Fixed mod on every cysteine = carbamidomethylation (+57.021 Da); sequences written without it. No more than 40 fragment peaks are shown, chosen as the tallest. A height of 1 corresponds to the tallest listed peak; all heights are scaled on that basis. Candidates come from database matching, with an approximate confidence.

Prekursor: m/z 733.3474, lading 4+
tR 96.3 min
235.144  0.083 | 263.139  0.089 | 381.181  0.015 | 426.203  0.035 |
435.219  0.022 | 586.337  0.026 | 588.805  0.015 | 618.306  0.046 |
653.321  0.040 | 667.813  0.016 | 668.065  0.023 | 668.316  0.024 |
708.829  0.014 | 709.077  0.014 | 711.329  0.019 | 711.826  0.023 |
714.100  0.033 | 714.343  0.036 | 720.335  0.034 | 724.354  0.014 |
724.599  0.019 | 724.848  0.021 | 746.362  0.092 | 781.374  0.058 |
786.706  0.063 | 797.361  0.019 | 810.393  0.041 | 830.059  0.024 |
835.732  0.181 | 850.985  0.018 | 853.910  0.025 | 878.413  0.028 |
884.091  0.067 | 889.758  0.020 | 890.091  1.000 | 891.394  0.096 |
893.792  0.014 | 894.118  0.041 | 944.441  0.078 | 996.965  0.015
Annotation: 235.14 (a_2), 263.14 (b_2), 426.20 (b_3), 435.22 (y_5), 588.81 (y_13^2), 618.31 (y_7-NH3), 653.32 (y_14^2), 667.81 (y_25^4), 668.07 (y_25^4 M+1), 668.32 (y_25^4 M+2), 711.33 (b_12-H2O^2), 711.83 (b_12-NH3^2), 720.34 (b_12^2), 746.36 (y_15^2), 786.71 (y_23^3), 810.39 (y_16^2), 835.73 (y_24^3), 853.91 (y_17^2), 890.09 (y_25^3), 944.44 (y_26^3), 996.97 (y_20^2)
Likeliest peptide: VYYFN(deam)HITNASQWERPSGGSTVGGSSK
Confidence: leaning
Competing matches: VYYFNHITN(deam)ASQWERPSGGSTVGGSSK, doubtful
Positional isomers that this scan does not fully resolve.
Species: Mus musculus
Precursor neutral mass: 2929.360 Da

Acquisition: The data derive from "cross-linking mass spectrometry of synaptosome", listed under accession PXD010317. Sampled organism(s): Mus musculus. Sample details: run type: fraction series; strain: C57BL/6; material: hippocampus; extract: synaptosome fraction; treatment: DSSO cross-linking; fraction: SCX fraction 17. Digestion protease: trypsin. Fragmentation by CID; spectra measured on LTQ Orbitrap Elite.